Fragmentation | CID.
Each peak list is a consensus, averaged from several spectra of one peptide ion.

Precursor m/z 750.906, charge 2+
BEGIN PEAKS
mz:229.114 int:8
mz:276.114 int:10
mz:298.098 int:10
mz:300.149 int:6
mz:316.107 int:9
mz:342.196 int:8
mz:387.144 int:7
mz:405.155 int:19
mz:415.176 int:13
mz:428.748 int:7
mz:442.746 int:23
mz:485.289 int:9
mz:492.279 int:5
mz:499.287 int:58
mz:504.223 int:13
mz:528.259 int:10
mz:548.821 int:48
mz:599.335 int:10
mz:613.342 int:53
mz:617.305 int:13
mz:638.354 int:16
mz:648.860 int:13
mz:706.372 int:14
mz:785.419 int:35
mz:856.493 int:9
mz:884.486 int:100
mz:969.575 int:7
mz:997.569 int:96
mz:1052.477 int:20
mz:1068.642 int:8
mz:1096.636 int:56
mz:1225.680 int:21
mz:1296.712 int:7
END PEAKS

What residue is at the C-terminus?
Alanine [A].

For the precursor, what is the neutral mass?
Computed: 1499.797 Da. Method: (m/z − 1.00728) × 2.

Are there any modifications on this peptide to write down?
None to report.

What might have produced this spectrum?
LGDRPVFVLVEADA (99%)

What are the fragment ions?
* 276.114 = y3
* 405.155 = y4
* 504.223 = y5
* 617.305 = y6
* 638.354 = b6
* 785.419 = b7
* 884.486 = b8
* 442.746 = b8++
* 997.569 = b9
* 499.287 = b9++
* 1096.636 = b10
* 548.821 = b10++
* 1225.680 = b11
* 613.342 = b11++
* 1296.712 = b12
* 648.860 = b12++
* 706.372 = b13++
* 387.144 = y4-H2O
* 856.493 = a8
* 969.575 = a9
* 1068.642 = a10
* 229.114 = int(VE)
* 298.098 = int(EAD-H2O)
* 300.149 = int(VEA)
* 316.107 = int(EAD)
* 342.196 = int(LVE)
* 415.176 = int(VEAD)

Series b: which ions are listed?
b6, b7, b8, b9, b10, b11, b12 and b13.

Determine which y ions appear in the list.
y3, y4, y5 and y6.

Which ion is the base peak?
Ion b8 is the peak at m/z 884.486: the first 8 residues (LGDRPVFV), charge 1+.